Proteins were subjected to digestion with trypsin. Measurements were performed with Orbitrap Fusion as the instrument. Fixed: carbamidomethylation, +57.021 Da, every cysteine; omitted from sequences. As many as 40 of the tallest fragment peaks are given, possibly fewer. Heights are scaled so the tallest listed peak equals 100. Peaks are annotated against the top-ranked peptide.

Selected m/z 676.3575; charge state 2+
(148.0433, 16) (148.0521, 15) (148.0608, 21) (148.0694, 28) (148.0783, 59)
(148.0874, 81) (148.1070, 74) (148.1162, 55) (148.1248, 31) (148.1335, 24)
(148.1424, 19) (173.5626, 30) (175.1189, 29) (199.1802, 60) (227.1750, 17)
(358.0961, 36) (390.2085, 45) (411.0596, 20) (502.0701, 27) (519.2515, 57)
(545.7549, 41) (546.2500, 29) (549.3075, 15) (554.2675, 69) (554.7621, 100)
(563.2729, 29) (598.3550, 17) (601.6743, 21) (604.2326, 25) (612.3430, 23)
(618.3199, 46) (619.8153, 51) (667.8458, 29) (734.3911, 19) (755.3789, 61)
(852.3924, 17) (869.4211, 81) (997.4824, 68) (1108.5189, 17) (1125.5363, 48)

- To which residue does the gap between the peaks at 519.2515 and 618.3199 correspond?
  The step is 99.0684; valine (V) has residue mass 99.0684 and matches it.

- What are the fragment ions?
  y1 (175.12) | y3 (390.21) | y4 (519.25) | y5 (618.32) | y6 (755.38) | y7 (869.42) | y8 (997.48) | y9 (1125.54) | y9 2+ (563.27) | y10 2+ (619.82) | b2 (227.18) | b6 (734.39) | y7-NH3 (852.39) | y9-NH3 (1108.52) | y9-H2O 2+ (554.27) | y9-NH3 2+ (554.76) | a2 (199.18) | precursor-NH3 2+ (667.85)

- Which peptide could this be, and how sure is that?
  1) LLQQNHVESQR, probability 99%